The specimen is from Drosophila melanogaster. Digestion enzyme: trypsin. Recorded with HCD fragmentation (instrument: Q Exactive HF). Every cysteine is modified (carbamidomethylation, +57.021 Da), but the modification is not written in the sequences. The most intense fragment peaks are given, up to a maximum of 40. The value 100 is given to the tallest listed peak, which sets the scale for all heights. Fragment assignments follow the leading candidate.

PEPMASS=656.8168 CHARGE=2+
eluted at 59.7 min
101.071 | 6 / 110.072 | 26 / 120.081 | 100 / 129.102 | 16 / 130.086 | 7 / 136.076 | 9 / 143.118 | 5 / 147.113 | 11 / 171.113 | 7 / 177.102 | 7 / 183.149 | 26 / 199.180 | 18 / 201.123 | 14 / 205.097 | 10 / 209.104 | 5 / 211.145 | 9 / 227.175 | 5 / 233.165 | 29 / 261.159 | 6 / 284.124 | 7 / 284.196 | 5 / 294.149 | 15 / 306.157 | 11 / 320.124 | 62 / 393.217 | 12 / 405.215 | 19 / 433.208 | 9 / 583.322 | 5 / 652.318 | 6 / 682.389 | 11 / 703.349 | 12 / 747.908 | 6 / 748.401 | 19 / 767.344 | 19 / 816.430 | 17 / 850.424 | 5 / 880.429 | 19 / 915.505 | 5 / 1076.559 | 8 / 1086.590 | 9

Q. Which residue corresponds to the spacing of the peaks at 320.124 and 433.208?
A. They sit 113.084 apart, and that matches leucine or isoleucine (L/I) (residue mass 113.084).

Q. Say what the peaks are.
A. 120.081: imm(F); 129.102: y1-18; 130.086: y1-17; 147.113: y1; 177.102: a2; 199.180: int II-28; 205.097: b2; 227.175: int II; 294.149: y2; 320.124: b3; 393.217: y3; 405.215: a4; 433.208: b4; 652.318: y5; 703.349: y6-64; 767.344: y6; 816.430: y7-64; 880.429: y7

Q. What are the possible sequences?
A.
  FGDIIDCVVM[+15.9949]K: 99%

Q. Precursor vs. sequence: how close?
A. The theoretical m/z is 656.8174, which gives an error of -1.0 ppm.

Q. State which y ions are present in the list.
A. y1, y2, y3, y5, y6 and y7.

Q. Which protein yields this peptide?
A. Heterogeneous nuclear ribonucleoprotein 27C (Hrb27C, P48809), residues 30 to 40; number of other genes with the same peptide: 1.